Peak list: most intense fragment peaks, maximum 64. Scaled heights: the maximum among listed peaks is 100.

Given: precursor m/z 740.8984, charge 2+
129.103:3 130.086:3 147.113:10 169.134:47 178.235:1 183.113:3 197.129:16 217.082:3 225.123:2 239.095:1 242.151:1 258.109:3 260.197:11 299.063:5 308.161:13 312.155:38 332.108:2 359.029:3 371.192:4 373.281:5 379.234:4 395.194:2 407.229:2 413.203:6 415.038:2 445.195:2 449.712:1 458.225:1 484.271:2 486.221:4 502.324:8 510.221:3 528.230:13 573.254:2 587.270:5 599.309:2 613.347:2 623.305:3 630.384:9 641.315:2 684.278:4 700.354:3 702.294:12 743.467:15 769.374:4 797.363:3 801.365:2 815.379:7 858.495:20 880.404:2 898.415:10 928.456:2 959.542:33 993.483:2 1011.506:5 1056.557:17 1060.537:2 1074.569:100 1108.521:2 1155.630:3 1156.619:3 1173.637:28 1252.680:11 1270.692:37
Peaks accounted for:
ion	m/z
y1	147.113
y2	260.197
y3	373.281
y4	502.324
y5	630.384
y6	743.467
y7	858.495
y8	959.542
y9	1074.569
y10	1173.637
y11	1270.692
b3	308.161
b4	407.229
b6	623.305
b10	1108.521
y1-H2O	129.103
y1-NH3	130.086
y9-H2O	1056.557
y10-H2O	1155.630
y10-NH3	1156.619
y11-H2O	1252.680
a2	183.113
a4	379.234
internal VP-CO	169.134
internal VP	197.129
internal DT	217.082
internal LQ	242.151
internal QE	258.109
internal PVD	312.155
internal DTD	332.108
internal LQE	371.192
internal PVDT	413.203
internal DTDL	445.195
internal TDLQ	458.225
internal DLQE	486.221
internal PVDTD	528.230
internal PVDTDL	641.315
Potential peptides:
* [-17.0265]-QVPVDTDLQEIIK - 0.99
Formula: C66H109N15O23 | Monoisotopic mass: 1479.7821 Da | Precursor error: +0.1 ppm | Bond coverage: 11 of 12 | Observed mass: 1479.782 Da

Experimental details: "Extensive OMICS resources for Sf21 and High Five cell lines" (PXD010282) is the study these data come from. The study covers Spodoptera frugiperda and Trichoplusia ni. Sample details: strain: High Five; material: cells; extract: tryptic peptides, high pH reversed-phase prefractionated; method: MaxQuant Andromeda peak list, HCD FTMS. For digestion, trypsin was used. The peak lists were processed by MaxQuant, which moves fragments of known charge to their 1+ m/z.